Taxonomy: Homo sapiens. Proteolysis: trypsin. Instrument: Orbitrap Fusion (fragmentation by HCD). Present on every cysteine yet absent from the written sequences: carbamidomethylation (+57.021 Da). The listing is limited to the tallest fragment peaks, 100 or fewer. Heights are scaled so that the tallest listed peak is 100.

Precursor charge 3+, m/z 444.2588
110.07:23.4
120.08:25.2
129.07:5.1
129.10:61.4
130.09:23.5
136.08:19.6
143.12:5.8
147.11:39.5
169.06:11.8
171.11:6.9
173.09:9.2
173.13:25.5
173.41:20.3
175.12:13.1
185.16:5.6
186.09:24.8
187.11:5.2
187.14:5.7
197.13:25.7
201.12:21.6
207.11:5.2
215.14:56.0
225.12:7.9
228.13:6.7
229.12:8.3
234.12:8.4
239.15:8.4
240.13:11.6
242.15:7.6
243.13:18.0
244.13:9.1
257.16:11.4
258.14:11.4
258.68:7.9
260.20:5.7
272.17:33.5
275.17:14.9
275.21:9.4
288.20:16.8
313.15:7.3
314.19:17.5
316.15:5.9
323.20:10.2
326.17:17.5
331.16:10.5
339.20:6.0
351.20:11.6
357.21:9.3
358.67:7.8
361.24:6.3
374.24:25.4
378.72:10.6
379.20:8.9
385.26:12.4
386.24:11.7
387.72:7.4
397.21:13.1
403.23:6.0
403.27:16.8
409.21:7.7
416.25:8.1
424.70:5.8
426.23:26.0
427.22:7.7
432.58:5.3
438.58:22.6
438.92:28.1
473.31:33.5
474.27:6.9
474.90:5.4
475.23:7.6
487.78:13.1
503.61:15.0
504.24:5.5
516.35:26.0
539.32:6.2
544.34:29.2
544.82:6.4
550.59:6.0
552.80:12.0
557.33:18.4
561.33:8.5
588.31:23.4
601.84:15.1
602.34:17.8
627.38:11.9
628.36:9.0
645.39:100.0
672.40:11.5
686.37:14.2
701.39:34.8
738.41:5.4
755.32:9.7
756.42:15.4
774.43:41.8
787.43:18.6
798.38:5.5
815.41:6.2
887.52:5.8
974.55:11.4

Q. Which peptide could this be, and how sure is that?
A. {"KDLSLEEIQKK": "99%"}

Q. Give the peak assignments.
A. 147.11 [y1 +K] | 275.21 [y2 +K] | 403.27 [y3 +Q] | 516.35 [y4 +I] | 258.68 [y4++] | 645.39 [y5 +E] | 323.20 [y5++] | 774.43 [y6 +E] | 387.72 [y6++] | 887.52 [y7 +L] | 974.55 [y8 +S] | 487.78 [y8++] | 601.84 [y10++ +DL] | 244.13 [b2 +KD] | 357.21 [b3 +L] | 557.33 [b5 +SL] | 686.37 [b6 +E] | 815.41 [b7 +E] | 129.10 [y1-H2O] | 130.09 [y1-NH3] | 385.26 [y3-H2O] | 386.24 [y3-NH3] | 627.38 [y5-H2O] | 628.36 [y5-NH3] | 314.19 [y5-H2O++] | 756.42 [y6-H2O] | 378.72 [y6-H2O++] | 339.20 [b3-H2O] | 426.23 [b4-H2O] | 427.22 [b4-NH3] | 539.32 [b5-H2O] | 798.38 [b7-NH3] | 438.58 [precursor-NH3+++] | 316.15 [DLS internal] | 438.92 [precursor-NH3+++ iso1] | 602.34 [y10++ iso1]
Likely interfering peptide: ANLNALDR, 2+, precursor 443.74. Ions: 175.12 [y1] | 186.09 [b2] | 403.23 [y3] | 474.27 [y4] | 588.31 [y5] | 701.39 [y6]